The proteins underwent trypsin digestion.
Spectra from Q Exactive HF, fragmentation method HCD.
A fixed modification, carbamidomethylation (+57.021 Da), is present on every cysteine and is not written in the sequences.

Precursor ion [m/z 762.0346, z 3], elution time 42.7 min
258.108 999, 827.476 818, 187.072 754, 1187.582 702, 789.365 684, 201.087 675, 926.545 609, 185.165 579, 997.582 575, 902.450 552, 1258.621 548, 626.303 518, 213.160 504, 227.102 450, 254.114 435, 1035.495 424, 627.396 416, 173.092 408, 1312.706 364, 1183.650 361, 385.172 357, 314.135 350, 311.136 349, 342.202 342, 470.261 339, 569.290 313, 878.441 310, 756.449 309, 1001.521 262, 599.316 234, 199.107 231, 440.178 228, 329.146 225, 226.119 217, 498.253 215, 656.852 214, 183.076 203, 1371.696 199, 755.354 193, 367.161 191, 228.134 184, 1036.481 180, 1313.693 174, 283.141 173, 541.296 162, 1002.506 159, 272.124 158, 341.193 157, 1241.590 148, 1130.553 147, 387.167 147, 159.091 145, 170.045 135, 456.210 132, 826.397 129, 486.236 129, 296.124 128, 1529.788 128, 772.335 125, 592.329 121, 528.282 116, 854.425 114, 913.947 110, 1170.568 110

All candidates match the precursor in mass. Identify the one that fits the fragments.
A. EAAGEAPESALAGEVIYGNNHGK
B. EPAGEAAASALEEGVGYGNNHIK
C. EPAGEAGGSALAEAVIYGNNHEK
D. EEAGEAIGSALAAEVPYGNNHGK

The answer is EAAGEAPESALAGEVIYGNNHGK, option A.

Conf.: secure, 99%
Peak labels:
- a2, 173.09
- b2-H2O, 183.08
- b2, 201.09
- b3-H2O, 254.11
- internal AGE, 258.11
- b3, 272.12
- internal PES-H2O, 296.12
- b4-H2O, 311.14
- internal PES, 314.14
- b4, 329.15
- y3, 341.19
- internal APES, 385.17
- b5-H2O, 440.18
- internal PESALA, 569.29
- y6, 626.30
- y7-NH3, 772.34
- y7, 789.37
- y17²⁺, 878.44
- y8, 902.45
- y18²⁺, 913.95
- y9, 1001.52
- y10, 1130.55
- y11-NH3, 1170.57
- y11, 1187.58
- y12-NH3, 1241.59
- y12, 1258.62
- y13, 1371.70
- y15, 1529.79
Likely interfering peptide: LVEWAVAEGGPIRK/2 at m/z 762.93, with b2 213.16, b3 342.20, b4 528.28, b5 599.32, y6 627.40, y8 827.48, y9 926.55, y10 997.58, y12 1312.71